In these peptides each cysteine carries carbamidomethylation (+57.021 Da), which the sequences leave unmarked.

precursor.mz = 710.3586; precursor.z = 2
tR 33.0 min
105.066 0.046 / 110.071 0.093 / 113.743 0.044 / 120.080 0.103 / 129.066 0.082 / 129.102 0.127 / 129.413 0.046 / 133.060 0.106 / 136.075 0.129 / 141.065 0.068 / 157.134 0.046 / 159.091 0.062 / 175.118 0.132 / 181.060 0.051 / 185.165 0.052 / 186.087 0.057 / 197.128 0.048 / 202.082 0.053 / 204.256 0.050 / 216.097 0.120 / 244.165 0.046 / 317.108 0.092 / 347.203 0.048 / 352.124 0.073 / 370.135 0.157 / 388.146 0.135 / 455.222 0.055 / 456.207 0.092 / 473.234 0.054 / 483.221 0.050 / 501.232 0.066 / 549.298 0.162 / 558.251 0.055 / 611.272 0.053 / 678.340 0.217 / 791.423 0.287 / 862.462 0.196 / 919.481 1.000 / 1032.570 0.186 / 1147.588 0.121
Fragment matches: b2+ at 129.066; y1+ at 175.118; b3+ at 186.087; int(GGS) at 202.082; int(GGSD) at 317.108; y3+ at 347.203; b5-H2O+ at 370.135; b5+ at 388.146; a6+ at 473.234; b6-H2O+ at 483.221; b6+ at 501.232; y5+ at 549.298; b7+ at 558.251; b8-H2O+ at 611.272; y6+ at 678.340; y7+ at 791.423; y8+ at 862.462; y9+ at 919.481; y10+ at 1032.570; y11+ at 1147.588
Interpretation: AGGSDLGALETTATR
Confidence in the match: very high
Mods: none; Molecular formula: C57H98N18O24; Precursor mass error: +1.8 ppm; Cleavages seen: 11 of 14; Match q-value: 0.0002; From protein: Probable acyl-CoA dehydrogenase FadE35 (fadE35, O53577); Location: 198-212; Species: Mycobacterium tuberculosis; Residues the ladder does not order: A1-G2, A13-T14

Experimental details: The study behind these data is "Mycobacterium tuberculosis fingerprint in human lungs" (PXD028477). Organisms in this study: Homo sapiens and Mycobacterium tuberculosis H37Rv. Proof-of-concept study testing whether pulmonary tuberculosis can be diagnosed from exhaled breath condensate (EBC) by detecting Mycobacterium tuberculosis lipids, lipoarabinomannan and proteins. Label-free proteomics compared individual EBCs from smear-positive adult TB patients and culture- or smear-positive children with healthy adults, healthy children and adults with bacterial pneumonia, and followed some children during anti-TB treatment. The sample: material: exhaled breath condensate; extract: total protein, trypsin digest. The peptides result from digestion with trypsin. Data acquired on Q Exactive HF-X.